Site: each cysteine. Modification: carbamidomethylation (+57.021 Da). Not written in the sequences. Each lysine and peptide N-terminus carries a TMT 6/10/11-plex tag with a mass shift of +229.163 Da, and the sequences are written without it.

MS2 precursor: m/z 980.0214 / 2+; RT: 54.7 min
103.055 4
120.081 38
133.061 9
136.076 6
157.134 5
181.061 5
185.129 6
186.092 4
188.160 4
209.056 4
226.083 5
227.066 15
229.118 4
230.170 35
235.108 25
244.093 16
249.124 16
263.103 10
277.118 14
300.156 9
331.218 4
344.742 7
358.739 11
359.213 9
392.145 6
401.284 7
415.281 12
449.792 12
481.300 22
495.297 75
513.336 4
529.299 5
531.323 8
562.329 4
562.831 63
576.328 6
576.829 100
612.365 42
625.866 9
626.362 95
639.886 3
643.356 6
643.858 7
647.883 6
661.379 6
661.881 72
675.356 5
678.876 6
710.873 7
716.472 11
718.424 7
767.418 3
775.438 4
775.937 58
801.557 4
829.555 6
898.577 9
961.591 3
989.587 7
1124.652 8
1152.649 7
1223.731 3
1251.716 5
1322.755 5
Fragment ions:
ion	m/z
y1 +N	133.061
b1 +E	359.213
b2 +K	716.472
b3 +L	829.555
b4 +C	989.587
b5 +Y	1152.649
b6 +V	1251.716
b6++	626.362
b7 +A	1322.755
b7++	661.881
b8++ +L	718.424
b9++ +D	775.937
y2-H2O	244.093
y3-NH3	392.145
b9-NH3++	767.418
a1	331.218
a3	801.557
a4	961.591
a5	1124.652
a6	1223.731
int ALD	300.156
imm(F)	120.081
imm(Y)	136.076
intact tag	230.170
Peptide: EKLCYVALDFEN - high
Modifications: only the fixed ones
Calculated mass: 1958.0225 Da
Mass error: +2.9 ppm
Matched intensity: 43%
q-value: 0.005
Measured neutral mass: 1958.028 Da
Specificity: one end was not made by the enzyme
Order taken from the database: F10-E11

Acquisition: The sample originates from Mus musculus. Recorded for this sample: strain: C57BL/6 background; material: tibialis anterior muscle; health: mixed: healthy and Duchenne muscular dystrophy models; time: 16 weeks of age; multiplexed genotypes: wild type, mdx, mdx52 (3 mice each); fraction: IEF fraction 26. Protease used: trypsin. The fragmentation method was HCD, and the measurements were made on Q Exactive.